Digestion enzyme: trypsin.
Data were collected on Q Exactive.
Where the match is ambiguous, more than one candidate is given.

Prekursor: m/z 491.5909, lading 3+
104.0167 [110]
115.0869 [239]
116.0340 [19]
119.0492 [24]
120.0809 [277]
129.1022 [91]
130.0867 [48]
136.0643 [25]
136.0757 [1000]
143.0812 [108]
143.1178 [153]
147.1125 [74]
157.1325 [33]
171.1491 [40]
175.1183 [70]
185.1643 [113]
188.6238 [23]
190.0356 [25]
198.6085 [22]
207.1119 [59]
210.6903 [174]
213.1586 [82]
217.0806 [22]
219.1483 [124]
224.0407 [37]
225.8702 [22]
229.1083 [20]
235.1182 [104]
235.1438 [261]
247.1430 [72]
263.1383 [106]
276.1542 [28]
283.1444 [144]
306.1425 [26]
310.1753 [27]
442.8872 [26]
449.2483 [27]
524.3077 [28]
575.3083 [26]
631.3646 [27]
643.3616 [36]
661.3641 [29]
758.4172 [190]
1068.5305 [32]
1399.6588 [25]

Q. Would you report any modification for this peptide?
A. No, none to report.

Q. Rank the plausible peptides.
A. AAYVFYPHTIYK
P(correct): 99%

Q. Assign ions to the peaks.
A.
136.0757: imm(Y)
120.0809: imm(F)
235.1438: internal-YV-CO
115.0869: a2
758.4172: y6
219.1483: internal-VF-CO
143.0812: b2
263.1383: internal-YV
235.1182: internal-PH
129.1022: y1-H2O
147.1125: y1
247.1430: internal-VF
130.0867: y1-NH3
661.3641: y5
524.3077: y4
310.1753: y2
449.2483: internal-PHTI
306.1425: b3
575.3083: y9-H2O++

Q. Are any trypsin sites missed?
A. None were missed.

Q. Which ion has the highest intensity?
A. m/z 136.0757 is labelled imm(Y), which refers to the immonium ion of tyrosine.

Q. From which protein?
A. Ribonucleoside-diphosphate reductase subunit alpha (nrdE, P50620), residues 297 to 308.

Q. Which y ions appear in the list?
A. y1, y2, y4, y5 and y6.